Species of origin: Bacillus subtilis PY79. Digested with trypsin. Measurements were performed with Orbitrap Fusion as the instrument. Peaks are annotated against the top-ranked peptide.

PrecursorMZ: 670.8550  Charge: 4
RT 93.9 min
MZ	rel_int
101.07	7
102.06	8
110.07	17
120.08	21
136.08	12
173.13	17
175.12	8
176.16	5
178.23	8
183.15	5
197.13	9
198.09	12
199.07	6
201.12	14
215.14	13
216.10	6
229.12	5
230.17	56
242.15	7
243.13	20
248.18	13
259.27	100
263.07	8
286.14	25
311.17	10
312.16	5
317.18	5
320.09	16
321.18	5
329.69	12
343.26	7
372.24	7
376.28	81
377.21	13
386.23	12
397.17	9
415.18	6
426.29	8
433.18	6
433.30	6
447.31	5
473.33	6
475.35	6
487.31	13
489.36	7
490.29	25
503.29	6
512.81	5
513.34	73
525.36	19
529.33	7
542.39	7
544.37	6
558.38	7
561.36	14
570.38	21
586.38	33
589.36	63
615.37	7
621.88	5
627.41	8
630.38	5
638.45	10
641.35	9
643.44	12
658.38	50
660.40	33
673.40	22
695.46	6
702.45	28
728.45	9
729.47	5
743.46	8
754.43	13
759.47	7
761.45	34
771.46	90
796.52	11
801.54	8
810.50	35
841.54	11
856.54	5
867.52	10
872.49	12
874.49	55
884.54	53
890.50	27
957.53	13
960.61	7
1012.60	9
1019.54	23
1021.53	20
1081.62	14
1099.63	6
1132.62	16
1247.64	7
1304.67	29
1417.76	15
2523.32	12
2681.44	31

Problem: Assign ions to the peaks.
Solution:
ion	m/z
E immonium	102.06
H immonium	110.07
F immonium	120.08
tag ion	230.17
int. LGD	286.14
int. GDM[Oxidation]	320.09
y1	376.28
b1	377.21
int. ELGD	415.18
b2-64	426.29
int. LGDM[Oxidation]	433.18
b2	490.29
y2	513.34
b3-64	525.36
a3	561.36
b3	589.36
b4-64	638.45
y3	660.40
b5-64	695.46
b4	702.45
b5	759.47
y4	761.45
b6-64	810.50
y5-18	872.49
b6	874.49
y5	890.50
b7-64	957.53
y6	1019.54
b7	1021.53
y7	1132.62
y9	1304.67
y10	1417.76

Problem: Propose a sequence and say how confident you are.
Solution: [TMT6plex]-M[Oxidation]LVLGDM[Oxidation]LELGDLEETFHK[TMT6plex]
How sure: firm
Other candidates: none close